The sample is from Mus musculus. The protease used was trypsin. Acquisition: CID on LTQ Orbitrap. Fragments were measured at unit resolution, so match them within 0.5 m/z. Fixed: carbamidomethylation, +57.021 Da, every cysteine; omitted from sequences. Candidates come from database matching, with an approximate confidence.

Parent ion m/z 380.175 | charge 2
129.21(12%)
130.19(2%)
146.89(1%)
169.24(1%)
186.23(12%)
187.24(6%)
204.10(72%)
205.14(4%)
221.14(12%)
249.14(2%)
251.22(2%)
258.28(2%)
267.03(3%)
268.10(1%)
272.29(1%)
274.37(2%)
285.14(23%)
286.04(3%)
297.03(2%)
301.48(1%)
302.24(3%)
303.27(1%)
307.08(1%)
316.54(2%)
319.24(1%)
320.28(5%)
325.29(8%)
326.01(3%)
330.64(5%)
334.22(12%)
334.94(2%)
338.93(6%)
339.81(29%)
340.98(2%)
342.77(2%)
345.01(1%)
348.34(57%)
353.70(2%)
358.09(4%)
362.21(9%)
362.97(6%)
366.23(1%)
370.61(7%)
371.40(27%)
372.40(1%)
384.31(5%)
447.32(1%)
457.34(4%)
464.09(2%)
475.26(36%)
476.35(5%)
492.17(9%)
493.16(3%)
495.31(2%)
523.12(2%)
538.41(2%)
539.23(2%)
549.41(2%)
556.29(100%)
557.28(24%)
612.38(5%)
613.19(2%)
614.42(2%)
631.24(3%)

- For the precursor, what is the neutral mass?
  The neutral mass is 758.335 Da, from (m/z − 1.00728) × 2.

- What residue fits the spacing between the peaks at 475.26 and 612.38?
  The interval measures 137.12 and matches histidine (H), residue mass 137.06.

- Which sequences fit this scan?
  M[Oxidation]HVGDGK [very strong, 99%]

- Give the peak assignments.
  556.29 b5, 204.10 y2, 475.26 y5, 371.40 parent-H2O^2, 557.28 b5 13C, 285.14 b2, 129.21 y1-H2O, 221.14 b4^2, 186.23 y2-H2O, 476.35 y5 13C, 384.31 b3, 612.38 y6, 457.34 y5-H2O, 302.24 y3-NH3